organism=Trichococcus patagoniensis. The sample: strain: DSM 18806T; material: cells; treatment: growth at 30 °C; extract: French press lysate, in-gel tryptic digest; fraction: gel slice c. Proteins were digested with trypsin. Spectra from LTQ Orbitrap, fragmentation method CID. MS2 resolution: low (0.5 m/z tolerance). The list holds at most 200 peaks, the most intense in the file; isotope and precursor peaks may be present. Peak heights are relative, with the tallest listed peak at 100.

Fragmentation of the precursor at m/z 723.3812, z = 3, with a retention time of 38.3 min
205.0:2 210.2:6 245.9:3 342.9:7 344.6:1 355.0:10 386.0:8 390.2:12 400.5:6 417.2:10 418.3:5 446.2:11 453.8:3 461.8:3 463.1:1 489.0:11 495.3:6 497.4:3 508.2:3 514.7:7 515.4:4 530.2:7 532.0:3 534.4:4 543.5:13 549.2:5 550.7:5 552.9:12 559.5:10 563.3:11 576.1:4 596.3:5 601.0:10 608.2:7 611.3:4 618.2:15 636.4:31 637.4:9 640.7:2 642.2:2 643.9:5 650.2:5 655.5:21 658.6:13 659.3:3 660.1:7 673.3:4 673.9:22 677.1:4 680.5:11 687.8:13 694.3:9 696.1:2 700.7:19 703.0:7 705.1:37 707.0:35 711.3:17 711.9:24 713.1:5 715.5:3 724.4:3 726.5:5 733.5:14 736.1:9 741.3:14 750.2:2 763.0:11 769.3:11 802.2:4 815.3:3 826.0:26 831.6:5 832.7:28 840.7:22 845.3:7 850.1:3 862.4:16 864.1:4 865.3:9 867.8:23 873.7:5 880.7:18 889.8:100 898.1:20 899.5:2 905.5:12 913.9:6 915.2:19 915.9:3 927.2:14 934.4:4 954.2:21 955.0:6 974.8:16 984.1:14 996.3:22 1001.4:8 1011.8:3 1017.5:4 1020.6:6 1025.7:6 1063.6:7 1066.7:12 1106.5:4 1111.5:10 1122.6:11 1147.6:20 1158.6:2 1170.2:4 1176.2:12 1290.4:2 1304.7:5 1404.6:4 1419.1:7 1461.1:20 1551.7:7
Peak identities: y3 = 390.2, y5 = 636.4, y9 = 1106.5, y15^2 = 862.4, y17^3 = 655.5, b2 = 205.0, b4 = 446.2, b10^2 = 532.0, b11^2 = 596.3, b12 = 1304.7, b15^2 = 840.7, b16^2 = 889.8, b17^2 = 954.2, y5 M+1 = 637.4
Assignment: GFIKPGLTTM[Oxidation]EINNFVQSR
Match probability: 99%
Modifications: oxidation on M10 | Precursor error: +5.6 ppm | Explained intensity: 22% | Observed mass: 2167.122 Da | Residues the ladder does not order: G1-F2, I3-K4, P5-M10, S18-R19